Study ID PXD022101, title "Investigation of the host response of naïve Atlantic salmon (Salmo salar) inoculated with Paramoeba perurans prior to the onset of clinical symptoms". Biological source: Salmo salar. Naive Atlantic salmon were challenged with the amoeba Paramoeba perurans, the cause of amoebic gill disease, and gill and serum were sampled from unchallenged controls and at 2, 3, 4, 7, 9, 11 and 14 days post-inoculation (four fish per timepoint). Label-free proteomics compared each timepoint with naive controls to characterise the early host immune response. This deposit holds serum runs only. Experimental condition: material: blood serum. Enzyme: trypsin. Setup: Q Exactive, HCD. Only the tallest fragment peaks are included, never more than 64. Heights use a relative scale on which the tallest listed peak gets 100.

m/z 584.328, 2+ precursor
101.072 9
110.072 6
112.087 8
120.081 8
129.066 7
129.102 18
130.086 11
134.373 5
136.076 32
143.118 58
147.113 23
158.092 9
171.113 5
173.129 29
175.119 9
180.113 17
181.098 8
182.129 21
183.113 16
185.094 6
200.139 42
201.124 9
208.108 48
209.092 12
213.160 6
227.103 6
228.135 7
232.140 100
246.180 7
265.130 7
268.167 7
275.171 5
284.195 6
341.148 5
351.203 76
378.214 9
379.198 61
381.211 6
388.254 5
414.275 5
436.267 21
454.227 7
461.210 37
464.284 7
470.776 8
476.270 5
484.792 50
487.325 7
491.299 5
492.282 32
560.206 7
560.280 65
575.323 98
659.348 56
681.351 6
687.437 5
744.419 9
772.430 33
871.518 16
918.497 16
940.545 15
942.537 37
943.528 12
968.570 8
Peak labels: 101.07 a1 | 112.09 Imm-R-NH3 | 143.12 internal GL-CO | 158.09 y1-NH3 | 171.11 internal GL | 175.12 y1 | 208.11 b2-H2O | 209.09 b2-NH3 | 213.16 internal LV | 232.14 y2 | 265.13 b3-H2O | 268.17 internal PGL | 284.20 internal GLL | 378.21 b4-H2O | 379.20 b4-NH3 | 461.21 y5 | 491.30 b5-H2O | 492.28 b5-NH3 | 560.28 y6 | 575.32 precursor-H2O++ | 659.35 y7 | 772.43 y8 | 918.50 b10-H2O | 942.54 y10
Best candidate: QPGLLVVGGDGR
Estimated confidence: 99%
Calculated monoisotopic mass: 1166.6408 Da
Explained intensity: 56%
Backbone bonds with an ion: 7 of 11
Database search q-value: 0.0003
From protein: Phosphoglucomutase-1 (pgm1, A0A1S3KKP9)
Residues: 53-64